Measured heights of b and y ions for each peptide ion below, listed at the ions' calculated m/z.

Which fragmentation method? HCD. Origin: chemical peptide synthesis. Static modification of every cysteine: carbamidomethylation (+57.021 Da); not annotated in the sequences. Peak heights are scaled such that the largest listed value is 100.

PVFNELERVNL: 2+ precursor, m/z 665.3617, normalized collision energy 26
1232.663: 6 (y10+)
1198.621: 4 (b10+)
1133.595: 55 (y9+)
1084.579: 100 (b9+)
986.527: 20 (y8+)
985.510: 2 (b8+)
872.484: 7 (y7+)
829.409: 1 (b7+)
743.441: 17 (y6+)
700.366: 2 (b6+)
630.357: 9 (y5+)
599.814: 21 (b10++)
587.282: 5 (b5+)
567.301: 3 (y9++)
542.793: 29 (b9++)
501.314: 5 (y4+)
493.259: 5 (b8++)
458.240: 3 (b4+)
344.197: 8 (b3+)
246.145: 5 (y2+)
197.128: 28 (b2+)
132.102: 7 (y1+)

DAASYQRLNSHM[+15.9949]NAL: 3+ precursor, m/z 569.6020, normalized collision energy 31
796.386: 2 (y14++)
788.352: 6 (b14++)
760.867: 78 (y13++)
752.833: 20 (b13++)
725.349: 65 (y12++)
695.812: 27 (b12++)
688.308: 4 (y6+)
681.833: 33 (y11++)
601.276: 5 (y5+)
600.301: 11 (y10++)
536.272: 3 (y9++)
464.217: 6 (y4+)
345.140: 5 (b4+)
258.108: 21 (b3+)
203.139: 3 (y2+)
187.071: 100 (b2+)
132.102: 10 (y1+)

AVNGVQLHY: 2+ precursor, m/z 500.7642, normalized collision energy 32
929.484: 3 (y8+)
830.416: 100 (y7+)
819.447: 2 (b8+)
716.373: 37 (y6+)
659.351: 14 (y5+)
560.283: 31 (y4+)
432.224: 29 (y3+)
342.177: 7 (b4+)
319.140: 98 (y2+)
285.156: 14 (b3+)
280.645: 2 (y4++)
182.081: 26 (y1+)
171.113: 53 (b2+)

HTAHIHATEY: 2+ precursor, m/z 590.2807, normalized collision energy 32
1042.495: 32 (y9+)
941.448: 28 (y8+)
768.390: 33 (b7+)
697.353: 30 (b6+)
620.267: 60 (y5+)
560.294: 78 (b5+)
499.744: 56 (b9++)
447.210: 50 (b4+)
435.222: 48 (b8++)
384.699: 73 (b7++)
349.180: 100 (b6++)
310.151: 32 (b3+)
239.114: 64 (b2+)
182.081: 22 (y1+)

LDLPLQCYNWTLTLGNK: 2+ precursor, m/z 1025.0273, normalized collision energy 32
1707.852: 19 (y14+)
1497.715: 50 (y12+)
1369.657: 82 (y11+)
1209.626: 53 (y10+)
1046.563: 32 (y9+)
932.520: 35 (y8+)
910.972: 16 (y15++)
854.430: 100 (y14++)
746.441: 45 (y7+)
645.393: 29 (y6+)
532.309: 45 (y5+)
439.255: 28 (b4+)
431.261: 37 (y4+)
318.177: 55 (y3+)
229.118: 37 (b2+)
147.113: 16 (y1+)

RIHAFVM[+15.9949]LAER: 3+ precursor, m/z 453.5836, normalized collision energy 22
952.492: 4 (y8+)
881.455: 7 (y7+)
871.461: 4 (b7+)
734.387: 33 (y6+)
724.425: 20 (b6+)
635.318: 74 (y5+)
625.357: 43 (b5+)
592.816: 4 (b10++)
545.279: 2 (y9++)
528.295: 6 (b9++)
492.776: 19 (b8++)
488.283: 67 (y4+)
478.288: 37 (b4+)
476.750: 7 (y8++)
441.231: 11 (y7++)
436.234: 100 (b7++)
407.251: 26 (b3+)
375.199: 41 (y3+)
367.697: 28 (y6++)
362.716: 57 (b6++)
318.163: 15 (y5++)
313.182: 72 (b5++)
304.162: 7 (y2+)
270.192: 2 (b2+)
244.645: 2 (y4++)
239.648: 22 (b4++)
204.129: 13 (b3++)
175.119: 9 (y1+)